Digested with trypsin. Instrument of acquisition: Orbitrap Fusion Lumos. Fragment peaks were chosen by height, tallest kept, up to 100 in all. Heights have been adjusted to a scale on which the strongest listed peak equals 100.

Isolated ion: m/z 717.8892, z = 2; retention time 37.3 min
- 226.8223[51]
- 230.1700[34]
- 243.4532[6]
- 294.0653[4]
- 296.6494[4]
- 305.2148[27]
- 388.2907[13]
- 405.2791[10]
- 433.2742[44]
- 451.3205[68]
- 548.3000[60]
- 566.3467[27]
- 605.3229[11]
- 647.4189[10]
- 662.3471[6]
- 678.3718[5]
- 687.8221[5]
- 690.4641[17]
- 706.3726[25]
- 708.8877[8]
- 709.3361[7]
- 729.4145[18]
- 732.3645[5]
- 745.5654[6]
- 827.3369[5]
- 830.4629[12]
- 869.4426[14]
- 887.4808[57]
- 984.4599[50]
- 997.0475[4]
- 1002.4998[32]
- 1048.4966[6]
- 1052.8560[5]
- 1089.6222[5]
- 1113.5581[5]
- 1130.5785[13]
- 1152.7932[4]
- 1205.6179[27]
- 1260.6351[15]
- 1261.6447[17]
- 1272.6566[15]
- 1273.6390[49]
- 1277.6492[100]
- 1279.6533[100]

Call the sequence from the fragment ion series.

Since the precursor at m/z 717.8892 has charge 2+, its neutral mass is 1433.764 Da.

With water plus a proton (19.018) as the starting point, the y ladder from the C-terminus reads:
y1 451.3205: +432.3027 = K(+304.21)
y2 566.3467: +115.0262 = D
y3 729.4145: +163.0678 = Y
y4 830.4629: +101.0484 = T
y5 887.4808: +57.0179 = G
y6 1002.4998: +115.0190 = D
What remains between the final y ion and the whole peptide (MH+)? 432.27 = Q with the terminal +304.21

From a start of one proton (1.007), the b ions read from the N-terminal end:
b1 433.2742: +432.2669 = Q with the terminal +304.21
b2 548.3000: +115.0258 = D
b3 605.3229: +57.0229 = G
b4 706.3726: +101.0497 = T
b5 869.4426: +163.0700 = Y
b6 984.4599: +115.0173 = D
What is left from the last b ion to MH+ less water: 432.30 = K(+304.21)

Calculated mass 1433.765 Da; matched peptide (tmtpro)-QDGTYDK(tmtpro).

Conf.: 0.99
Ions assigned: 451.3205 -> y1 | 548.3000 -> b2 | 887.4808 -> y5 | 984.4599 -> b6 | 433.2742 -> b1 | 1002.4998 -> y6 | 305.2148 -> whole tag | 566.3467 -> y2 | 706.3726 -> b4 | 729.4145 -> y3 | 869.4426 -> b5 | 830.4629 -> y4 | 605.3229 -> b3 | 405.2791 -> a1 | 708.8877 -> prec-18^2 | 678.3718 -> a4